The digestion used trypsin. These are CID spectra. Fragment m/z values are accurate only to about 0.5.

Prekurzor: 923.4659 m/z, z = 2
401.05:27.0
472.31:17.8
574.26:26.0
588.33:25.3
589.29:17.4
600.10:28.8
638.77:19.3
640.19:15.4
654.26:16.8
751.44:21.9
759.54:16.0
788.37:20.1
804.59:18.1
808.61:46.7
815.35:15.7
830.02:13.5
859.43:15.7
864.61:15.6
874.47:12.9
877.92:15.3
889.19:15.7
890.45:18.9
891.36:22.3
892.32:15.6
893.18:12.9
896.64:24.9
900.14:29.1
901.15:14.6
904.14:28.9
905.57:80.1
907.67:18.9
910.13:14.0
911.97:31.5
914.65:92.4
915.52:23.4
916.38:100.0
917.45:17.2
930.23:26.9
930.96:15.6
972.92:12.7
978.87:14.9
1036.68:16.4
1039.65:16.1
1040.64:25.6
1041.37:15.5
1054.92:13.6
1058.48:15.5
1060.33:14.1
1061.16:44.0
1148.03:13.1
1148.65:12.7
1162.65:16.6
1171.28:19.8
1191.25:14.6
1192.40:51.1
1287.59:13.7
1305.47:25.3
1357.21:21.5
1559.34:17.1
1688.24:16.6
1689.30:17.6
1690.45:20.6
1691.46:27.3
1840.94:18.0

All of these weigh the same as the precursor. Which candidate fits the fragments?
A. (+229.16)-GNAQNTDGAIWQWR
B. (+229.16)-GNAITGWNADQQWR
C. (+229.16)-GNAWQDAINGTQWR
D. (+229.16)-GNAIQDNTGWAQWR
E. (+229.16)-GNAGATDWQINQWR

Answer A: (+229.16)-GNAQNTDGAIWQWR. Matching b and y ions: 12 for A, 5 for B, 8 for C, 5 for D and 5 for E.

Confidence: very strong, 99%
Interpreted peaks:
401.05 → b2+
472.31 → b3+
600.10 → b4+
788.37 → y5+
815.35 → b6+
859.43 → y6+
914.65 → p-H2O++
916.38 → y7+
917.45 → y7+ isotope
930.23 → b7+
1041.37 → b9-NH3+
1058.48 → b9+
1171.28 → b10+
1559.34 → y13+